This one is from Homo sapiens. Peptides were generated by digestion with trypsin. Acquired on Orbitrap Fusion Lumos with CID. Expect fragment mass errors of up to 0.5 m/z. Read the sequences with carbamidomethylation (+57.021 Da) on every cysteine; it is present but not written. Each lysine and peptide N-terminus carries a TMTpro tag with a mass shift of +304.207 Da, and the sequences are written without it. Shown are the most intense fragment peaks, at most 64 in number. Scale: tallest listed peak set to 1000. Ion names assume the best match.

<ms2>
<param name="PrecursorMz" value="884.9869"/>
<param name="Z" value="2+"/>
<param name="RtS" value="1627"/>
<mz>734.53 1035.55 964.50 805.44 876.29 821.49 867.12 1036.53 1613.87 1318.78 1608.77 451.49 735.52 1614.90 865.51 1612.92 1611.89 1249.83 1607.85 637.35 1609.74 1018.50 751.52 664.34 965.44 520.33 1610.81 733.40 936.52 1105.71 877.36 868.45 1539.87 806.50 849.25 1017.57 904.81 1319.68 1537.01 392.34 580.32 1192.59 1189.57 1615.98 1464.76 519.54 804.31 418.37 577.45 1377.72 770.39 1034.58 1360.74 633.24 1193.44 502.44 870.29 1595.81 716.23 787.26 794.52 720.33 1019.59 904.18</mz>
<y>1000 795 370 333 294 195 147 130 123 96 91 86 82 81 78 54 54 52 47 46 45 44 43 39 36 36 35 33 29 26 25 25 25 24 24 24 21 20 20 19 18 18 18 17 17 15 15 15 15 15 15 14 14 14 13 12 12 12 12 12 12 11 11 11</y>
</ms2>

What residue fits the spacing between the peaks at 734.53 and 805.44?
That is a gap of 70.91, so it matches alanine (A) (residue mass 71.04).

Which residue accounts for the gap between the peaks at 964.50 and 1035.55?
The spacing of 71.05 matches alanine (A), whose residue mass is 71.04.

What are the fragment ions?
451.49 [y1], 520.33 [b2], 637.35 [y3], 664.34 [b4], 733.40 [b5-18], 734.53 [y4], 735.52 [y4 isotope], 751.52 [b5], 805.44 [y5], 806.50 [y5 isotope], 865.51 [b6], 876.29 [precursor-18(2+)], 904.81 [y6], 936.52 [a7], 964.50 [b7], 965.44 [b7 isotope], 1017.57 [b8-18], 1035.55 [b8], 1036.53 [b8 isotope], 1105.71 [y8], 1249.83 [y10], 1318.78 [b11], 1319.68 [b11 isotope]

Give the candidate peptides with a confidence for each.
  SQGSSNVAPGEK - very high

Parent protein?
Isoform 2 of Cyclin-dependent kinase 13 (CDK13, Q14004-2), residues 1070 to 1081.

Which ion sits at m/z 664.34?
The peak at m/z 664.34 comes from b4, that is, the first 4 residues (SQGS), charge 1+.

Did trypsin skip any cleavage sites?
No site was missed.